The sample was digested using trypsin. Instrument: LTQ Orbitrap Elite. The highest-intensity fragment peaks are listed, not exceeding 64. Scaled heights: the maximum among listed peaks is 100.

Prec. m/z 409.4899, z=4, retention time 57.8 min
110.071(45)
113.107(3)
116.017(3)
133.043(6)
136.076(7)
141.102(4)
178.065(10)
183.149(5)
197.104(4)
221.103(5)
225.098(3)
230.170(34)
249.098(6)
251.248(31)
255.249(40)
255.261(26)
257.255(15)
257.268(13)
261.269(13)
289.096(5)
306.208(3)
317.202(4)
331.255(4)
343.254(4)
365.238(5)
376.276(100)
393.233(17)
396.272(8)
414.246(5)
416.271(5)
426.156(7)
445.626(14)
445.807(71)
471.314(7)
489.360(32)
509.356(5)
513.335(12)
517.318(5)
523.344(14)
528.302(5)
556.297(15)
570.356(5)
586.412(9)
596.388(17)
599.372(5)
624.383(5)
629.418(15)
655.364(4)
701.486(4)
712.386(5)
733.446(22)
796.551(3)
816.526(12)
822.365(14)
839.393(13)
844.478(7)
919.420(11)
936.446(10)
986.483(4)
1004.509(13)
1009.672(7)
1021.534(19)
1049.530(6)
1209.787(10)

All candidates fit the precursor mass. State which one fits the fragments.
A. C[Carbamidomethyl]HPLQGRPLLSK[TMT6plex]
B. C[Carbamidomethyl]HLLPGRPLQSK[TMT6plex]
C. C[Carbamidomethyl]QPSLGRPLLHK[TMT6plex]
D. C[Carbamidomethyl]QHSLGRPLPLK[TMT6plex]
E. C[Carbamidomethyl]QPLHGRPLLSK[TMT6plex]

Candidate D, C[Carbamidomethyl]QHSLGRPLPLK[TMT6plex].

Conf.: 0.99
Peak identities: H immonium = 110.071, a1 = 133.043, cleaved tag = 230.170, b2 = 289.096, y1 = 376.276, int. SLGR = 414.246, b3 = 426.156, y2 = 489.360, y3 = 586.412, y9-H2O²⁺ = 596.388, y5 = 796.551, b7-NH3 = 822.365, b7 = 839.393, b8-NH3 = 919.420, b8 = 936.446, y7 = 1009.672, a9 = 1021.534, b9 = 1049.530, y9 = 1209.787